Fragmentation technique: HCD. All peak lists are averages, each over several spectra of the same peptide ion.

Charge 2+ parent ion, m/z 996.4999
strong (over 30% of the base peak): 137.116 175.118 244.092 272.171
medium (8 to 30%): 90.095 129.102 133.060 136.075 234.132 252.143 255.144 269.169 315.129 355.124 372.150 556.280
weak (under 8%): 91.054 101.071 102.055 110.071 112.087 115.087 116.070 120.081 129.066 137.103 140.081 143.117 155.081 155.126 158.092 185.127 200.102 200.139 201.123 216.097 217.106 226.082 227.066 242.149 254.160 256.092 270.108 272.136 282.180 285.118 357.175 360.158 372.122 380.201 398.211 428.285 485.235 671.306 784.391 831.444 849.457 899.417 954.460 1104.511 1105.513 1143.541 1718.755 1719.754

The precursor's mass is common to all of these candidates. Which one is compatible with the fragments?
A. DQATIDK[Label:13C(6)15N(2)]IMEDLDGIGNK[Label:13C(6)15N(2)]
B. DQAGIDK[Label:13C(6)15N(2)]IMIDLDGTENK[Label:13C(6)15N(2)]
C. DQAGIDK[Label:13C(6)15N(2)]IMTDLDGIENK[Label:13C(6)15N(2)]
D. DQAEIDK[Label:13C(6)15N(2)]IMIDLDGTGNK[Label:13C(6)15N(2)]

B, that is, DQAGIDK[Label:13C(6)15N(2)]IMIDLDGTENK[Label:13C(6)15N(2)]. Tally of matched b and y ions: 4 for A, 13 for B, 9 for C and 4 for D.

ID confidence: 99%
Peak identities: 101.071 [immonium Q]; 102.055 [immonium E]; 137.116 [y1-H2O+]; 155.126 [y1+]; 216.097 [a2+]; 226.082 [b2-H2O+]; 227.066 [b2-NH3+]; 242.149 [int(AGI)]; 244.092 [b2+]; 252.143 [y2-NH3+]; 269.169 [y2+]; 315.129 [b3+]; 355.124 [b4-NH3+]; 357.175 [int(AGID)]; 360.158 [int(MID)]; 372.150 [b4+]; 380.201 [y3-H2O+]; 398.211 [y3+]; 485.235 [b5+]; 556.280 [y5+]; 671.306 [y6+]; 784.391 [y7+]; 831.444 [b8-H2O+]; 849.457 [b8+]; 899.417 [y8+]; 1143.541 [y10+]